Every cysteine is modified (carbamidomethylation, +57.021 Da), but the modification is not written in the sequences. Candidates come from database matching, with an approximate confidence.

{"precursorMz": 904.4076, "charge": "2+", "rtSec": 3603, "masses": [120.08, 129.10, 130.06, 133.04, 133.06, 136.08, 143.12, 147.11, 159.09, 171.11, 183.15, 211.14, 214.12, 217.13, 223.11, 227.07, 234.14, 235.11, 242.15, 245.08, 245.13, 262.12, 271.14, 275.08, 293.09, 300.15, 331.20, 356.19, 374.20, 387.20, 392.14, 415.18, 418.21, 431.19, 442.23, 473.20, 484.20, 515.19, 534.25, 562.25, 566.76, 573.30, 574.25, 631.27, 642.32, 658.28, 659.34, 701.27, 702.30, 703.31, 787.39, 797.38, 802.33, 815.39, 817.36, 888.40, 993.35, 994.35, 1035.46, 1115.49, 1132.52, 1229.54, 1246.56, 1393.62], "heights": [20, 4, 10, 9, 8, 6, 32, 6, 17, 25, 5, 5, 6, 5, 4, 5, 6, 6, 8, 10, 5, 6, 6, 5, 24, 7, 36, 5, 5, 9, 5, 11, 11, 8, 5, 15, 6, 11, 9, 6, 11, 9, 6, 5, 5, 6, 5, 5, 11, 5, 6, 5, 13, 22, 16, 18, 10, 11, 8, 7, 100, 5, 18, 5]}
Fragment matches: 120.08 -> immonium F, 129.10 -> y1-H2O, 143.12 -> a2, 147.11 -> y1, 171.11 -> b2, 217.13 -> internal PF-CO, 227.07 -> internal ED-H2O, 234.14 -> y2, 245.08 -> internal ED, 245.13 -> internal PF, 262.12 -> internal FN, 300.15 -> b3, 331.20 -> y3, 392.14 -> internal EDF, 415.18 -> b4, 431.19 -> internal PFAD, 442.23 -> y4-NH3, 534.25 -> a5, 562.25 -> b5, 566.76 -> y10²⁺, 573.30 -> y5, 658.28 -> b6-H2O, 817.36 -> y7, 888.40 -> y8, 1035.46 -> y9, 1115.49 -> y10-NH3, 1132.52 -> y10, 1229.54 -> y11-NH3, 1246.56 -> y11, 1393.62 -> y12
Rank 1: GIEDFNPFADENQPSK [99%]
Mods: none | Elemental formula: C79H114N20O29 | Monoisotopic mass: 1806.8061 Da | Cleavages seen: 12 of 15 | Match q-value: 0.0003

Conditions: Sample source (organism): Actinia fragacea. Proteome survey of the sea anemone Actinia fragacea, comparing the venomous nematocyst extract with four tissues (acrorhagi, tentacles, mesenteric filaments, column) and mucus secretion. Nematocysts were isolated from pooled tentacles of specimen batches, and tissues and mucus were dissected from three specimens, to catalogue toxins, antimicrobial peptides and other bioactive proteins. Conditions of this sample: extract: SDT buffer protein extract, trypsin digest. Digest: trypsin. Acquired on Q Exactive HF.